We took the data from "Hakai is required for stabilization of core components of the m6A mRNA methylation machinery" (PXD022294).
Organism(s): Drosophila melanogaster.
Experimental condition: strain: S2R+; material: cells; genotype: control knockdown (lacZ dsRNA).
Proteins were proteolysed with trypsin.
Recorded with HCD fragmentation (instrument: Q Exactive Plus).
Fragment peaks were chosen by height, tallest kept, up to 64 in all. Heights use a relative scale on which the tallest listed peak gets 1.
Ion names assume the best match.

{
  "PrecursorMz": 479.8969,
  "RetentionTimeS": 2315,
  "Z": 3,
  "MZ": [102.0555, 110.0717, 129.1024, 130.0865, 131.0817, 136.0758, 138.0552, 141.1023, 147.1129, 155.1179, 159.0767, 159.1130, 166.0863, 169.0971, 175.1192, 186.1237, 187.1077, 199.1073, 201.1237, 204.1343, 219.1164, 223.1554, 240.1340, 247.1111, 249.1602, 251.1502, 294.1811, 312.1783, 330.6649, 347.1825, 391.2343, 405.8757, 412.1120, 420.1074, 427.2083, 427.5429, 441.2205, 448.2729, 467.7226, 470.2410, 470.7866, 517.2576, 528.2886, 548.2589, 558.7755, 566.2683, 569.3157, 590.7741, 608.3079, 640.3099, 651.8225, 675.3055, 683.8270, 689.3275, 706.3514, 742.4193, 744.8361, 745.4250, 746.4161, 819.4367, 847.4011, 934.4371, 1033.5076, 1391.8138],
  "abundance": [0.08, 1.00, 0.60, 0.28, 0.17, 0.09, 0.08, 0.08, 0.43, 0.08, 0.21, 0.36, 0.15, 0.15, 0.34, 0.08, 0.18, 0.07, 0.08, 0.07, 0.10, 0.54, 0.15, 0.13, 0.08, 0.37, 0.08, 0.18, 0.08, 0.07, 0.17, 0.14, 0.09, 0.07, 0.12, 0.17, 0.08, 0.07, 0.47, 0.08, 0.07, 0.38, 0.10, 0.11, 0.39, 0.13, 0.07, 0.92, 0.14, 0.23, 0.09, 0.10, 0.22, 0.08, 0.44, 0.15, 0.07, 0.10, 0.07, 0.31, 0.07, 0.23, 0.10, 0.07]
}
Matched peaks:
102.0555 → imm E
110.0717 → imm H
131.0817 → a2
136.0758 → imm Y
159.0767 → b2
159.1130 → int(SV-CO)
169.0971 → int(SV-H2O)
175.1192 → y1
187.1077 → int(SV)
219.1164 → int(VM(ox)-CO)
240.1340 → b3-H2O
247.1111 → int(VM(ox))
312.1783 → y2
427.2083 → y10(3+)
427.5429 → y10(3+) isotope
441.2205 → y3
467.7226 → y7(2+)
517.2576 → y8(2+)
558.7755 → y9-CH4SO(2+)
569.3157 → y4
590.7741 → y9(2+)
608.3079 → y10-CH4SO(2+)
640.3099 → y10(2+)
651.8225 → y11-CH4SO(2+)
675.3055 → y11-NH3(2+)
683.8270 → y11(2+)
847.4011 → y6
934.4371 → y7
1033.5076 → y8
Putative IDs:
  ASVM(ox)VSYDKEHR (confidence 99%)
Molecular formula: C60H96N18O21S | Theoretical neutral mass: 1436.6718 Da | Source protein: Paired amphipathic helix protein Sin3a (Sin3A, A0A0B4K765) | Residues: 794-805 | Species: Drosophila melanogaster | Observed mass: 1436.669 Da | Cleavage: one end was not made by the enzyme | Residues the ladder does not order: Y7-D8